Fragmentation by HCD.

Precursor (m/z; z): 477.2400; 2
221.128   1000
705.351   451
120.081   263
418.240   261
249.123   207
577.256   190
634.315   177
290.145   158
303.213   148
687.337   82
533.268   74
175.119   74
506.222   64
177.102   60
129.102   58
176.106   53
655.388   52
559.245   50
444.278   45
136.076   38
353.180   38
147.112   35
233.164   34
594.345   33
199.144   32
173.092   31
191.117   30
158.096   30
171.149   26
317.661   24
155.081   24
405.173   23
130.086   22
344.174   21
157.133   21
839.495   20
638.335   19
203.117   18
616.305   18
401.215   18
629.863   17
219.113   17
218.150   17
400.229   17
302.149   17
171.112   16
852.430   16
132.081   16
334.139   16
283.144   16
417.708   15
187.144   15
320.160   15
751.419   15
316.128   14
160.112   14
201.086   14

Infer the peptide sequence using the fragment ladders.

The precursor ion at m/z 477.2400 carries charge 2+, so its neutral mass is 952.465 Da.

From the C-terminus, the y series, with water plus one proton (19.018) as its origin:
y1 147.112: +128.094 = K
y2 303.213: +156.101 = R
y3 418.240: +115.027 = D
y4 533.268: +115.028 = D
y5 634.315: +101.047 = T
y6 705.351: +71.036 = A
Delta mass, final y ion to intact peptide (MH+): 248.12 = a gap (could be F + T, in either order)

Beginning at a proton (1.007), read the b ions from the N-terminus:
b2 249.123: +248.116 = a gap (could be F + T, in either order)
b3 320.160: +71.037 = A

Combined: <248.116>ATDDRK. These steps give only the mass of each gap.

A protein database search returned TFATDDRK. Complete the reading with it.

TF weighs 248.116, for the gap of 248.116.
The peptide's calculated mass is 952.461 Da.

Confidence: probable
Annotated peaks:
ion	m/z
y1	147.11
y2	303.21
y3	418.24
y4	533.27
y5	634.32
y5^2+	317.66
y6	705.35
y6^2+	353.18
b2	249.12
b3	320.16
y1-18	129.10
y1-17	130.09
y3-18	400.23
y3-17	401.22
y5-18	616.31
y6-18	687.34
y6-18^2+	344.17
y7-18^2+	417.71
b3-18	302.15
a2	221.13
AT-18 internal	155.08
AT internal	173.09
FA-28 internal	191.12
FA internal	219.11
imm. F	120.08